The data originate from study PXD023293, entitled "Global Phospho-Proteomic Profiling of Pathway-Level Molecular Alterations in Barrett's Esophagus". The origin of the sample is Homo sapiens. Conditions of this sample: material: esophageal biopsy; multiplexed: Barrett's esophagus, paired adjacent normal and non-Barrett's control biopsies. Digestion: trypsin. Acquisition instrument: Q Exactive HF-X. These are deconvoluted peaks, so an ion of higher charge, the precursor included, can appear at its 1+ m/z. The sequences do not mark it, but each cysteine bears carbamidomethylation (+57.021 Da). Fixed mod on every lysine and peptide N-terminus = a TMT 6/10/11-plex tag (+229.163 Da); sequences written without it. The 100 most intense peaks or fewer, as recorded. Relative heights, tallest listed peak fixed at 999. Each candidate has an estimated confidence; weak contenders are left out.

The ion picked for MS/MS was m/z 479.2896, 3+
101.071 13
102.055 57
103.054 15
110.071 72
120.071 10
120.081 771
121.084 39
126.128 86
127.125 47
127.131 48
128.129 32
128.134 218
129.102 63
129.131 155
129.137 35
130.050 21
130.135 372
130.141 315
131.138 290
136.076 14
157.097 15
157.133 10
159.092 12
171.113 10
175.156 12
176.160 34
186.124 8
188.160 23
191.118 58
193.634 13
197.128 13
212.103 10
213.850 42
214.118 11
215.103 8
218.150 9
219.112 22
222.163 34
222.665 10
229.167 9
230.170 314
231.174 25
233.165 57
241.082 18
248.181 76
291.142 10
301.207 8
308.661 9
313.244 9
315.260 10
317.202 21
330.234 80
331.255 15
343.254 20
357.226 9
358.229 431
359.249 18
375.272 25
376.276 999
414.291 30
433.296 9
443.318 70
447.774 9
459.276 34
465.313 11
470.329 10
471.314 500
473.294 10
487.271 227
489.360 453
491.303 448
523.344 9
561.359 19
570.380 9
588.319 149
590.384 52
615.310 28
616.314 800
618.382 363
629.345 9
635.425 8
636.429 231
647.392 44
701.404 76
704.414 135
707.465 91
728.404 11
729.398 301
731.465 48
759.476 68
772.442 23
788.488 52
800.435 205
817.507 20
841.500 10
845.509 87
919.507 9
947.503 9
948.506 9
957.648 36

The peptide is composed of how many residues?
Length: 8 residues.

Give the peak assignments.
[(376.276, "y1 +K"), (489.360, "y2 +L"), (636.429, "y3 +F"), (707.465, "y4 +A"), (317.202, "y6³⁺ +EI"), (358.229, "b1 +Q"), (487.271, "b2 +E"), (616.314, "b3 +E"), (729.398, "b4 +I"), (800.435, "b5 +A"), (947.503, "b6 +F"), (359.249, "y1-NH3"), (330.234, "a1"), (459.276, "a2"), (588.319, "a3"), (701.404, "a4"), (772.442, "a5"), (919.507, "a6"), (191.118, "int AF-CO"), (219.112, "int AF"), (101.071, "imm. Q"), (102.055, "imm. E"), (120.081, "imm. F"), (230.170, "whole tag"), (126.128, "tag reporter"), (127.125, "tag reporter"), (127.131, "tag reporter"), (128.129, "tag reporter"), (128.134, "tag reporter"), (129.131, "tag reporter"), (129.137, "tag reporter"), (130.135, "tag reporter"), (130.141, "tag reporter"), (131.138, "tag reporter"), (121.084, "imm. F isotope"), (231.174, "whole tag isotope"), (948.506, "b6 isotope")]

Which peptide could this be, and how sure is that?
1) QEEIAFLK (prob. 0.99)